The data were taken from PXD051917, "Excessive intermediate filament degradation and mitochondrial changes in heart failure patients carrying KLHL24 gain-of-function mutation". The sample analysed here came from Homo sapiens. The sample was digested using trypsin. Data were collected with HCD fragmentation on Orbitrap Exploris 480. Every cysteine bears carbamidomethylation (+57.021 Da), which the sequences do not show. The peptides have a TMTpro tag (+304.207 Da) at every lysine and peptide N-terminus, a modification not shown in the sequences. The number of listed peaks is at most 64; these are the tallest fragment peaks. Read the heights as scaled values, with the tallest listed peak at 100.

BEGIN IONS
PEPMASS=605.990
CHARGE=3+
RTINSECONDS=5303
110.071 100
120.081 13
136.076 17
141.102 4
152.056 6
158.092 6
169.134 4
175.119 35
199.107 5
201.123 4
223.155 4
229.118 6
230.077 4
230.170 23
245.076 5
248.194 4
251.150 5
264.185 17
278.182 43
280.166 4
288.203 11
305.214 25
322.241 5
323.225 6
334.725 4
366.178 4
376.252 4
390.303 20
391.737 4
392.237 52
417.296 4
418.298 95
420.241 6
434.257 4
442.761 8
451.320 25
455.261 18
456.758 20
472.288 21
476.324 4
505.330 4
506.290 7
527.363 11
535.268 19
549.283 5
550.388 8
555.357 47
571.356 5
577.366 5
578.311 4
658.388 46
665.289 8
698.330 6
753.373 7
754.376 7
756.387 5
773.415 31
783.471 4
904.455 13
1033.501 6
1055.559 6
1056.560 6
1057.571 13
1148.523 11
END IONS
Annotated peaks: 110.071 -> imm. H, 158.092 -> y1-NH3, 175.119 -> y1, 199.107 -> int. PT, 201.123 -> int. TV, 223.155 -> int. HI-CO, 229.118 -> int. ID, 245.076 -> int. DE, 251.150 -> int. HI, 278.182 -> b2 2+, 305.214 -> cleaved tag, 334.725 -> b3 2+, 366.178 -> int. HID, 390.303 -> a1, 392.237 -> b4 2+, 418.298 -> b1, 455.261 -> y4-NH3, 456.758 -> b5 2+, 472.288 -> y4, 527.363 -> a2, 555.357 -> b2, 571.356 -> y5, 658.388 -> y6, 756.387 -> y7-NH3, 773.415 -> y7, 783.471 -> b4, 904.455 -> y8, 1033.501 -> y9, 1148.523 -> y10
Match: LHIDEMDSVPTVR [confident, 99%]
Molecular formula: C72[13C]7H131N19[15N]2O25S
Calculated mass: 1814.9521 Da
Share of listed intensity explained: 70%
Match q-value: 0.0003
Protein: Vascular cell adhesion protein 1 (VCAM1, P19320)
Protein's organism: Homo sapiens
Observed mass: 1814.948 Da